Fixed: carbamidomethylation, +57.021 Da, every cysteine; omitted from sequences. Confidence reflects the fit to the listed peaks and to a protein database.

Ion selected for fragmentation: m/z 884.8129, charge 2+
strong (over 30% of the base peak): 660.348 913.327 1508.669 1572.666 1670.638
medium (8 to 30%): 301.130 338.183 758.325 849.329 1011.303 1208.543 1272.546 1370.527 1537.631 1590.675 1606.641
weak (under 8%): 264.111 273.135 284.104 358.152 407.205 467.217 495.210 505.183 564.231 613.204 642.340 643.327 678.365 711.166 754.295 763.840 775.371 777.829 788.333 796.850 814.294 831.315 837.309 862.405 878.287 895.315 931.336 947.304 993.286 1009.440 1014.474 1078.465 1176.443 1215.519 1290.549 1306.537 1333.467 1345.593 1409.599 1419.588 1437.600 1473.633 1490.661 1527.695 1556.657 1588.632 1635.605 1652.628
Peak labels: 338.18 [y2 +YR] | 505.18 [y3 +S[+79.9663]] | 758.33 [y6 +PGV] | 301.13 [b2 +YH] | 358.15 [b3 +G] | 495.21 [b4 +H] | 1011.30 [b8] | 407.21 [y3-H3PO4] | 660.35 [y6-H3PO4] | 775.37 [y7-H3PO4] | 862.41 [y8-H3PO4] | 1009.44 [y9-H3PO4] | 1176.44 [y10-H3PO4] | 1370.53 [y12-H3PO4] | 754.30 [y13-H3PO4++] | 564.23 [b5-H3PO4] | 913.33 [b8-H3PO4] | 947.30 [b8-CH4SO] | 993.29 [b8-H2O] | 1333.47 [b12-H3PO4] | 273.14 [a2] | 467.22 [a4]
Peptide call: YHGHS[+79.9663]M[+15.9949]SDPGVS[+79.9663]YR
Confidence: very strong, 99%
Formula: C68H99N21O29P2S
Calculated monoisotopic mass: 1767.6114 Da
Precursor mass error: -0.1 ppm
Matched intensity: 41%
Cleavages seen: 6 of 13
Neutral mass: 1767.611 Da

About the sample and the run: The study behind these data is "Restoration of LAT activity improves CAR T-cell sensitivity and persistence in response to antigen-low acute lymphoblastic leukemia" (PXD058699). Sample from Homo sapiens. The protease here was trypsin. Recorded on Q Exactive HF-X. The peak lists were processed by MaxQuant, which moves fragments of known charge to their 1+ m/z.